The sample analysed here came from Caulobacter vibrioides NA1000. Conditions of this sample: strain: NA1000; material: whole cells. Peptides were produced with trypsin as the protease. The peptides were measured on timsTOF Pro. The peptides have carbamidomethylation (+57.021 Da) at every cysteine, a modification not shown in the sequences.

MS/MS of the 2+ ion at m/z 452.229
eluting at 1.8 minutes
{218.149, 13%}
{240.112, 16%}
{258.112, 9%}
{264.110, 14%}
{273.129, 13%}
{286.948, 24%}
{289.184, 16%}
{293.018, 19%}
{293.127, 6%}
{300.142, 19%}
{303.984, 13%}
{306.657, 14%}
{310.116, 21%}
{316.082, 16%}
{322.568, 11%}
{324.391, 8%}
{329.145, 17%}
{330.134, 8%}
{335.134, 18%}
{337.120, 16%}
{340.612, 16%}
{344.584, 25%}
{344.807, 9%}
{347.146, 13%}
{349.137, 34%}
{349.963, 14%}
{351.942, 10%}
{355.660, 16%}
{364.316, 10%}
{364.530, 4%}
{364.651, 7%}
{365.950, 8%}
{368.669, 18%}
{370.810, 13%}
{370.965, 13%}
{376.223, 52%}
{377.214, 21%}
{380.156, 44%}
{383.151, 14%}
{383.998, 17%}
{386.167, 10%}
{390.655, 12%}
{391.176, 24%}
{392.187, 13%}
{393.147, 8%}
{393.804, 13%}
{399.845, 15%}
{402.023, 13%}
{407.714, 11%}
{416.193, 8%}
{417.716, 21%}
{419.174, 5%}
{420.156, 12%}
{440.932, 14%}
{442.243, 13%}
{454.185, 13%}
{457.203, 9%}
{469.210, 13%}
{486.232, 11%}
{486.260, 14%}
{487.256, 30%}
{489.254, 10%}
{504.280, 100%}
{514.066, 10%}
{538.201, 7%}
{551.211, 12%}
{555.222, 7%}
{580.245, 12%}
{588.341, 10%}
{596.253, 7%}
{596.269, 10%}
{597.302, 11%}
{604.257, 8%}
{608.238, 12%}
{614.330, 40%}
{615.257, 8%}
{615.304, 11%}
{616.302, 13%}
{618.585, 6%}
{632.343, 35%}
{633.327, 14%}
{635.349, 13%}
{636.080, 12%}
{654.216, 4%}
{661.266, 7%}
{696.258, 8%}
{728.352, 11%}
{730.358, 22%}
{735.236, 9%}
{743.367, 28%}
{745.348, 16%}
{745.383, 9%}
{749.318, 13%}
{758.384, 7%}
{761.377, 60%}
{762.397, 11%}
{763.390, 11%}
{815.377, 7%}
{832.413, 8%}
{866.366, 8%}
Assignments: 218.149 (y2 +AK), 289.184 (y3 +A), 376.223 (y4 +S), 504.280 (y5 +Q), 632.343 (y6 +Q), 761.377 (y7 +E), 832.413 (y8 +A), 486.260 (y5-H2O), 487.256 (y5-NH3), 614.330 (y6-H2O), 615.304 (y6-NH3), 743.367 (y7-H2O), 815.377 (y8-NH3), 407.714 (y8-H2O^2+), 383.151 (b4-NH3), 329.145 (internal AEQ), 386.167 (internal EQQ), 457.203 (internal AEQQ)
Best candidate: AAEQQSAAK
Confidence: near certain
Not ruled out: none found
Molecular formula: C36H62N12O15; Calculated mass: 902.4458 Da; Matched intensity: 31%; Protein: Membrane protein insertase YidC (yidC, B8H1E8); Protein's organism: Caulobacter vibrioides